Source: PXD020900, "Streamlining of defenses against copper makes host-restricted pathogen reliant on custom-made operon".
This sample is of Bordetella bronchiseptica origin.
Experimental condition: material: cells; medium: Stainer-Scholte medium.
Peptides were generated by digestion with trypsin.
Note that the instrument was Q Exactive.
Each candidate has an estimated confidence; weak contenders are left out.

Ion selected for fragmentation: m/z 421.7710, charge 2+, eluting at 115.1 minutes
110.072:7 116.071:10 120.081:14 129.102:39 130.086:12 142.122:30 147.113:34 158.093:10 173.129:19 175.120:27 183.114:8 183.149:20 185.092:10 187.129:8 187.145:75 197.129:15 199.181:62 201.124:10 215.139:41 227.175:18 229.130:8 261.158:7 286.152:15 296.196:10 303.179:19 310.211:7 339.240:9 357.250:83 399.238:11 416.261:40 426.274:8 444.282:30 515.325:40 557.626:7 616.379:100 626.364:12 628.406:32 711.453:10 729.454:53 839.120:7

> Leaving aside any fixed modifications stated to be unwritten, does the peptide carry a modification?
No, none to report.

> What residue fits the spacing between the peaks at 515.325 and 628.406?
The spacing comes out at 113.081. That corresponds to leucine or isoleucine (L/I), residue mass 113.084.

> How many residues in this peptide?
The peptide is 8 residues long.

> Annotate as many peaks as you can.
147.113	y1 +K
357.250	y3 +PL
444.282	y4 +S
515.325	y5 +A
628.406	y6 +L
729.454	y7 +T
215.139	b2 +IT
129.102	y1-H2O
130.086	y1-NH3
339.240	y3-H2O
426.274	y4-H2O
197.129	b2-H2O
310.211	b3-H2O
187.145	a2
185.092	int. SP

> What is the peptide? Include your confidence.
ITLASPLK
ID confidence: 0.99

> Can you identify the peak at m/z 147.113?
m/z 147.113 corresponds to y1, i.e. the last residue (K), charge 1+.